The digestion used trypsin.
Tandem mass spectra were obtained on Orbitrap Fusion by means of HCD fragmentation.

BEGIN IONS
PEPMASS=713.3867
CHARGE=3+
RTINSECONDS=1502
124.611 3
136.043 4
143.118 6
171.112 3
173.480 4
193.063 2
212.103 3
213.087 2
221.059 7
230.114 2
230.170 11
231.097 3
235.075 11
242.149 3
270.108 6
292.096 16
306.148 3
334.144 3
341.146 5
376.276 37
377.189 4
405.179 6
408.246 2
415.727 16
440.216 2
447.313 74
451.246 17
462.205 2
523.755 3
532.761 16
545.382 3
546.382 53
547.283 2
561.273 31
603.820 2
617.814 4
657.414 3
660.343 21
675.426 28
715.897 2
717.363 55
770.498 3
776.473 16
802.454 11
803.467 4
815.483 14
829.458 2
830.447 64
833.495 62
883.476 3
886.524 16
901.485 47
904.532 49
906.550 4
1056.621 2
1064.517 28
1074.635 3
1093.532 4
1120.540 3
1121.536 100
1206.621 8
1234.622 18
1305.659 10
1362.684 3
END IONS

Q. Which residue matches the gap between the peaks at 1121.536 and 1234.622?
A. A residue mass of 113.084, that of leucine or isoleucine (L/I), matches the observed gap of 113.086.

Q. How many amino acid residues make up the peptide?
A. It contains 17 residues.

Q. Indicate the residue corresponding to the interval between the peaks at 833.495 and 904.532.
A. Measured gap 71.037 versus residue mass 71.037: a match to alanine (A).

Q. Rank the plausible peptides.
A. [TMT6plex]-ESDVGLAM[Dioxidation]GIAGTEVAK[TMT6plex]
Probability: 90%

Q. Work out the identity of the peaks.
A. 1121.536 b(9), 447.313 y(2), 830.447 b(6), 833.495 y(6), 717.363 b(5), 546.382 y(3), 904.532 y(7), 901.485 b(7), 376.276 y(1), 561.273 b(3), 675.426 y(4), 1064.517 b(8), 660.343 b(4), 1234.622 b(10), 292.096 int AM[Dioxidation]G, 776.473 y(5), 886.524 y(7)-H2O, 815.483 y(6)-H2O, 230.170 whole tag, 802.454 a(6), 235.075 int AM[Dioxidation], 1305.659 b(11), 1206.621 a(10), 221.059 int M[Dioxidation]G, 143.118 int GL-CO, 405.179 int GLAM[Dioxidation], 657.414 y(4)-H2O, 231.097 int TE, 1074.635 y(9), 212.103 int AGT-H2O, 171.112 int GL, 334.144 int M[Dioxidation]GI, 242.149 int GLA, 1362.684 b(12), 883.476 b(7)-H2O, 408.246 y(6)-H2O(2+), 230.114 int AGT, 193.063 int M[Dioxidation]G-CO, 1056.621 y(9)-H2O, 213.087 int TE-H2O